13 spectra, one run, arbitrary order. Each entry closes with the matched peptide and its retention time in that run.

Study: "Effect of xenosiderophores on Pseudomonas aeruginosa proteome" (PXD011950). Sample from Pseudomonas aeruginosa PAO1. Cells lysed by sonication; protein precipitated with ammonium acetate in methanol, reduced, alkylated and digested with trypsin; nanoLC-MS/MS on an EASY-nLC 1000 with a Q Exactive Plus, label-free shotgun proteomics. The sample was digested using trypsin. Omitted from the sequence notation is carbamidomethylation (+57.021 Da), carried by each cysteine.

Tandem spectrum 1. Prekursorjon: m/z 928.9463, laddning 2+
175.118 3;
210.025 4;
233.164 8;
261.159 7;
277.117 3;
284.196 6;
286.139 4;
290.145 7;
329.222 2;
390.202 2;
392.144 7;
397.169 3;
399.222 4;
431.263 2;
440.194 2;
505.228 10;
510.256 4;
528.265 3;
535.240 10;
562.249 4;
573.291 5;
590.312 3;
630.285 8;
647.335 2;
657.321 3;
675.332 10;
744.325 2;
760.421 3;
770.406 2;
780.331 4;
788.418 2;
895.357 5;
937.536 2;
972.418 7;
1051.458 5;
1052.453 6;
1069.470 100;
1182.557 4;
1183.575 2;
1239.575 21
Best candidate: LFEDIGLPPMNPQDDR, near certain, 99%
Explained peaks:
175.118 → y1
233.164 → a2
261.159 → b2
277.117 → internal FE
284.196 → internal IGL
286.139 → internal DIG
290.145 → y2
390.202 → b3
392.144 → internal FED
399.222 → internal DIGL
440.194 → internal PPMN
505.228 → b4
535.240 → y9(2+)
630.285 → y5
647.335 → a6
657.321 → b6-H2O
675.332 → b6
744.325 → y6
760.421 → a7
770.406 → b7-H2O
788.418 → b7
972.418 → y8
1051.458 → y9-H2O
1052.453 → y9-NH3
1069.470 → y9
1182.557 → y10
1239.575 → y11
RT (min): 116.0

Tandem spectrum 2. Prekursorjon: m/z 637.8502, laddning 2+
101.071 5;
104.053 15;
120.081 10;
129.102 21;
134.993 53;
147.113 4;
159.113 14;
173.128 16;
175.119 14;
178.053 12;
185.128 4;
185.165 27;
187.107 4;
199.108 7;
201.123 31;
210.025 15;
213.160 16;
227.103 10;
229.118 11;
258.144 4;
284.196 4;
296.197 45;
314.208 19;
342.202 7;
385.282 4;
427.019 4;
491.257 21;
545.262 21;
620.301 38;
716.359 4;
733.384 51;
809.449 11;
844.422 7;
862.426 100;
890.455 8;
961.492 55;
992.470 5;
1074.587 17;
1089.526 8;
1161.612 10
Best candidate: LSLVELETQSR, near certain, 99%
Explained peaks:
101.071 → imm(Q)
173.128 → a2
175.119 → y1
185.165 → internal LV-CO
201.123 → b2
213.160 → internal LV
229.118 → internal VE
296.197 → b3-H2O
314.208 → b3
342.202 → internal LVE
491.257 → y4
620.301 → y5
716.359 → y6-NH3
733.384 → y6
844.422 → y7-H2O
862.426 → y7
961.492 → y8
1074.587 → y9
1161.612 → y10
RT (min): 95.0

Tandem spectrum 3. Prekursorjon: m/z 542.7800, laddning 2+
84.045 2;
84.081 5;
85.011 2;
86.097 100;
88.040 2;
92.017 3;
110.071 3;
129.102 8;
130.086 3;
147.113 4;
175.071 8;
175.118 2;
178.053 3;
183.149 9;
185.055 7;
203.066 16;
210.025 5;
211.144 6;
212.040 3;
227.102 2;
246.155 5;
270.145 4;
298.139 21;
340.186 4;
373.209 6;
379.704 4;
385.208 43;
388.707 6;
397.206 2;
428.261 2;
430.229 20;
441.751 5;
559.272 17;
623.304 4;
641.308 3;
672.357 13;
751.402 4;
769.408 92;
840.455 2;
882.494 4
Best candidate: DSLPLEGPEK, near certain, 99%
Explained peaks:
84.045 → imm(E-H2O)
84.081 → imm(K-NH3)
86.097 → imm(L/I)
88.040 → a1
129.102 → y1-H2O
130.086 → y1-NH3
147.113 → y1
175.071 → a2
183.149 → internal LP-CO
185.055 → b2-H2O
203.066 → b2
211.144 → internal LP
227.102 → internal PE
298.139 → b3-H2O
340.186 → internal PLE
373.209 → y3
385.208 → y7(2+)
397.206 → internal PLEG
430.229 → y4
441.751 → y8(2+)
559.272 → y5
623.304 → internal PLEGPE
672.357 → y6
751.402 → y7-H2O
769.408 → y7
882.494 → y8
RT (min): 68.4

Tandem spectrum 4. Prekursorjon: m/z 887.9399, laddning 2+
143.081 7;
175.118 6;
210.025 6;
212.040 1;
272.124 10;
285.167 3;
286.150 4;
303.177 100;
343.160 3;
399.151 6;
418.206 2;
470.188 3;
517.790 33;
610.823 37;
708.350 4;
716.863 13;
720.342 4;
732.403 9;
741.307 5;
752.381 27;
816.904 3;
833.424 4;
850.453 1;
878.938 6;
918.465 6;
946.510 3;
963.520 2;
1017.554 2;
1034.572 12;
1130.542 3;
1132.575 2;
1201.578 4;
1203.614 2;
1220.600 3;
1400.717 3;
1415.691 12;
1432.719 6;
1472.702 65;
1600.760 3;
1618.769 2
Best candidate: AAEAPDADALLYRDQR, near certain, 99%
Explained peaks:
143.081 → b2
175.118 → y1
272.124 → b3
285.167 → y2-H2O
286.150 → y2-NH3
303.177 → y2
343.160 → b4
399.151 → internal PDAD
418.206 → y3
470.188 → internal PDADA
517.790 → y8(2+)
610.823 → y10(2+)
708.350 → y12-NH3(2+)
716.863 → y12(2+)
720.342 → y5-NH3
741.307 → b8
752.381 → y13(2+)
816.904 → y14(2+)
833.424 → y6-NH3
850.453 → y6
878.938 → precursor-H2O(2+)
946.510 → y7-NH3
1017.554 → y8-NH3
1034.572 → y8
1132.575 → y9-NH3
1201.578 → b12
1203.614 → y10-NH3
1415.691 → y12-NH3
1432.719 → y12
1472.702 → b14
1600.760 → b15
RT (min): 79.7

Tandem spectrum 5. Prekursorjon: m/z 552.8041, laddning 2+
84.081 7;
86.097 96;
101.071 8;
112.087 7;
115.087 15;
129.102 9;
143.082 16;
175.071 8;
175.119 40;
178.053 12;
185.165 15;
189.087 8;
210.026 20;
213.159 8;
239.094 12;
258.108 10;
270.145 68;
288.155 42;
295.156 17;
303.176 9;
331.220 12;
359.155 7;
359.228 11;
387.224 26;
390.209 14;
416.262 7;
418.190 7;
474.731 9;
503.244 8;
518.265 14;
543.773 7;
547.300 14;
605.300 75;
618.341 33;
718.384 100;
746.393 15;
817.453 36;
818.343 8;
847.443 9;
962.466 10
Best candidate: SSLVISQGASR, near certain, 99%
Explained peaks:
86.097 → imm(L/I)
101.071 → imm(Q)
112.087 → imm(R-NH3)
175.071 → b2
175.119 → y1
185.165 → internal LV-CO
213.159 → internal LV
270.145 → b3-H2O
288.155 → b3
359.228 → a4
387.224 → b4
390.209 → y4
518.265 → y5
605.300 → y6
718.384 → y7
817.453 → y8
Further peaks fit a co-eluting peptide: AADTQAMLQR [z=2] - b2 143.082, b3 258.108, y2 303.176, b4 359.155, y3 416.262, y4 547.300, y5 618.341, y6 746.393, y7 847.443, y8 962.466
RT (min): 51.9

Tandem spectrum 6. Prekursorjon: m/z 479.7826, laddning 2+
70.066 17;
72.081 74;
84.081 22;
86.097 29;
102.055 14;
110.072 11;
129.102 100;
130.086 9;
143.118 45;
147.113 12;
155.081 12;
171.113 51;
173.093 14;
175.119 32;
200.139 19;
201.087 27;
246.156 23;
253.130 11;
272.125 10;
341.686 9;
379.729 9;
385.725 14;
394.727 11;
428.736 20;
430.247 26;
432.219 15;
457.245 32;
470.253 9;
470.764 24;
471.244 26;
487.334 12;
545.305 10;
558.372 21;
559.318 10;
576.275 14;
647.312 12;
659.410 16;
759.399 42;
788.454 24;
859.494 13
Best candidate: VAEALKAEK, near certain, 99%
Explained peaks:
72.081 → imm(V)
84.081 → imm(K-NH3)
86.097 → imm(L/I)
102.055 → imm(E)
129.102 → y1-H2O
130.086 → y1-NH3
143.118 → a2
147.113 → y1
171.113 → b2
272.125 → internal AEA
385.725 → y7-H2O(2+)
394.727 → y7(2+)
430.247 → y8(2+)
659.410 → y6
788.454 → y7
859.494 → y8
RT (min): 28.3

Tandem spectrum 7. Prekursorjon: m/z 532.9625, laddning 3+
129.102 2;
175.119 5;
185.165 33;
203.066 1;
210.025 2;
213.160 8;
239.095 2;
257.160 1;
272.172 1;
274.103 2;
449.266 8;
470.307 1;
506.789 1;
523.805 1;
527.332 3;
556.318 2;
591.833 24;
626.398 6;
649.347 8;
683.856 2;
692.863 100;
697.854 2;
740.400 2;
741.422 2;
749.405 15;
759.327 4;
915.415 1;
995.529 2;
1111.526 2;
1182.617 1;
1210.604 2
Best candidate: VISDAVDRDVGPVVR, near certain, 99%
Explained peaks:
175.119 → y1
185.165 → a2
203.066 → internal SD
213.160 → b2
257.160 → y2-NH3
274.103 → internal SDA
449.266 → y8(2+)
470.307 → y4
527.332 → y5
556.318 → y10(2+)
591.833 → y11(2+)
626.398 → y6
649.347 → y12(2+)
683.856 → y13-H2O(2+)
692.863 → y13(2+)
740.400 → y14-H2O(2+)
741.422 → y7
749.405 → y14(2+)
995.529 → y9-NH3
RT (min): 75.9

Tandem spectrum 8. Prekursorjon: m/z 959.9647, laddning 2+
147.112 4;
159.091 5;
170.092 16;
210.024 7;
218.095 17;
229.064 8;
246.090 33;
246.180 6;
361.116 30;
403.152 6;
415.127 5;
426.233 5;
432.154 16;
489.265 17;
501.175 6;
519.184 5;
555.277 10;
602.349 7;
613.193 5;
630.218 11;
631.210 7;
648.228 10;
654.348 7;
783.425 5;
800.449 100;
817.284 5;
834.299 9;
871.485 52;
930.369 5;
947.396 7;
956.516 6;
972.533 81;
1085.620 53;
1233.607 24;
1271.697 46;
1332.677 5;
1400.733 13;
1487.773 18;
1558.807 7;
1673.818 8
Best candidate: NMDASEWLTAPTLNEVK, near certain, 99%
Explained peaks:
147.112 → y1
159.091 → imm(W)
218.095 → a2
229.064 → b2-NH3
246.090 → b2
246.180 → y2
361.116 → b3
415.127 → b4-NH3
426.233 → internal PTLN
432.154 → b4
489.265 → y4
501.175 → b5-H2O
519.184 → b5
555.277 → internal PTLNE
602.349 → y5
630.218 → b6-H2O
648.228 → b6
654.348 → internal PTLNEV
783.425 → y7-NH3
800.449 → y7
817.284 → b7-NH3
834.299 → b7
871.485 → y8
930.369 → b8-NH3
947.396 → b8
972.533 → y9
1085.620 → y10
1271.697 → y11
1400.733 → y12
1487.773 → y13
1558.807 → y14
1673.818 → y15
RT (min): 116.7

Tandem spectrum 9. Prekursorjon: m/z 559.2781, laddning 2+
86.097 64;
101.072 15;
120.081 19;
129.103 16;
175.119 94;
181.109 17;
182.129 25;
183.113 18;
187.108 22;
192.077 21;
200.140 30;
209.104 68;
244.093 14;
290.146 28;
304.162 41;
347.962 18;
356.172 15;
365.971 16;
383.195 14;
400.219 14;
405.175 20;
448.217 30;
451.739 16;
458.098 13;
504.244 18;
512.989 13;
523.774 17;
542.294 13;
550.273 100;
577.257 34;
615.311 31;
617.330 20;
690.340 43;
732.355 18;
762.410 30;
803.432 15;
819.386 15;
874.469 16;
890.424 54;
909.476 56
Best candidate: QVASDLVDDR, near certain, 99%
Explained peaks:
86.097 → imm(L/I)
101.072 → a1
175.119 → y1
200.140 → a2
290.146 → y2
405.175 → y3
504.244 → y4
550.273 → precursor-H2O(2+)
617.330 → y5
732.355 → y6
819.386 → y7
890.424 → y8
RT (min): 58.7

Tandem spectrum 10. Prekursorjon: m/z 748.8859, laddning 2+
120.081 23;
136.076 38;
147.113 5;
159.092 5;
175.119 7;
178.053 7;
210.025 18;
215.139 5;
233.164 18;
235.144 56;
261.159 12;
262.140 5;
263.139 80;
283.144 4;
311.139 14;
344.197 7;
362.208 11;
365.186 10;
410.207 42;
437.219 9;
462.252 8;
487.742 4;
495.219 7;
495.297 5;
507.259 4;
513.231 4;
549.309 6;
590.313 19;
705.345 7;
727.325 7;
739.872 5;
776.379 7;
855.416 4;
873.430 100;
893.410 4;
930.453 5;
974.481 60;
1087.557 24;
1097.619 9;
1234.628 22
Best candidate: VYFITPADGATVDK, near certain, 99%
Explained peaks:
120.081 → imm(F)
136.076 → imm(Y)
147.113 → y1
215.139 → internal IT
233.164 → internal FI-CO
235.144 → a2
261.159 → internal FI
262.140 → y2
263.139 → b2
283.144 → internal YF-CO
311.139 → internal YF
344.197 → internal FIT-H2O
362.208 → internal FIT
410.207 → b3
437.219 → y9(2+)
462.252 → y4
487.742 → y10(2+)
513.231 → internal PADGAT
590.313 → y6
705.345 → y7
739.872 → precursor-H2O(2+)
776.379 → y8
855.416 → y9-H2O
873.430 → y9
974.481 → y10
1087.557 → y11
1234.628 → y12
RT (min): 91.8

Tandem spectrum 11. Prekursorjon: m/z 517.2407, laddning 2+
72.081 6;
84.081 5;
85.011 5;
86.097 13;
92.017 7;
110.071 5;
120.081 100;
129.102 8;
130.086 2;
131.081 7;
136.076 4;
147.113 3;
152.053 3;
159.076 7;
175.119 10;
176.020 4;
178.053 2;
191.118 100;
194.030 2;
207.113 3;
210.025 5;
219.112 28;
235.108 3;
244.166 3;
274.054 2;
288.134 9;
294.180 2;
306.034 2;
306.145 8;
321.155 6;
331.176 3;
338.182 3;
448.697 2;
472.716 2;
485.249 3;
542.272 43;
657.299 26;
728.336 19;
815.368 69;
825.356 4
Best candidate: AFSADGFYR, near certain, 99%
Explained peaks:
120.081 → imm(F)
131.081 → internal SA-CO
136.076 → imm(Y)
159.076 → internal SA
175.119 → y1
191.118 → a2
207.113 → internal FS-CO
219.112 → b2
235.108 → internal FS
288.134 → b3-H2O
306.145 → b3
321.155 → y2-NH3
338.182 → y2
472.716 → y8-H2O(2+)
485.249 → y3
542.272 → y4
657.299 → y5
728.336 → y6
815.368 → y7
RT (min): 82.0

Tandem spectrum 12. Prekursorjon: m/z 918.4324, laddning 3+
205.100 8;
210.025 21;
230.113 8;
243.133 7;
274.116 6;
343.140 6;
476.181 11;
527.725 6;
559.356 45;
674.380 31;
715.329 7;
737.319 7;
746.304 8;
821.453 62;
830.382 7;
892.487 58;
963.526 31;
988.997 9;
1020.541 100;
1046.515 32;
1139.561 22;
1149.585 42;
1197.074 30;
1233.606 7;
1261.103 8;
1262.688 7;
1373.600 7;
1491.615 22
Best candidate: MTQDWDAGRLDSDLEGAAFDTLAVR, near certain, 99%
Explained peaks:
205.100 → a2
230.113 → internal TQ
243.133 → internal LE
343.140 → b3-H2O
476.181 → b4
559.356 → y5
674.380 → y6
737.319 → b13-H2O(2+)
746.304 → b13(2+)
821.453 → y7
892.487 → y8
963.526 → y9
988.997 → y19(2+)
1020.541 → y10
1046.515 → y20(2+)
1139.561 → y21(2+)
1149.585 → y11
1197.074 → y22(2+)
1261.103 → y23(2+)
1262.688 → y12
1491.615 → b13
RT (min): 125.8

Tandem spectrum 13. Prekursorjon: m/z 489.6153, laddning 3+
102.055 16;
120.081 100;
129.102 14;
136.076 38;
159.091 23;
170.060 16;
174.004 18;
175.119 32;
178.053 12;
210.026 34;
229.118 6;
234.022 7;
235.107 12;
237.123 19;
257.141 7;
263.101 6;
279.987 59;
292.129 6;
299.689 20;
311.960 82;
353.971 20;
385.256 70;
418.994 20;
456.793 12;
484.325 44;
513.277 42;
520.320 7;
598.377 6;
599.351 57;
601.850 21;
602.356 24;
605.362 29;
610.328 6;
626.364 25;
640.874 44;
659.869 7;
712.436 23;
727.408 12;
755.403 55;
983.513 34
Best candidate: LRQDLELDVPLR, near certain, 99%
Explained peaks:
102.055 → imm(E)
175.119 → y1
257.141 → b4(2+)
385.256 → y3
484.325 → y4
513.277 → b4
599.351 → y5
626.364 → b5
712.436 → y6
727.408 → a6
755.403 → b6
983.513 → b8
RT (min): 102.4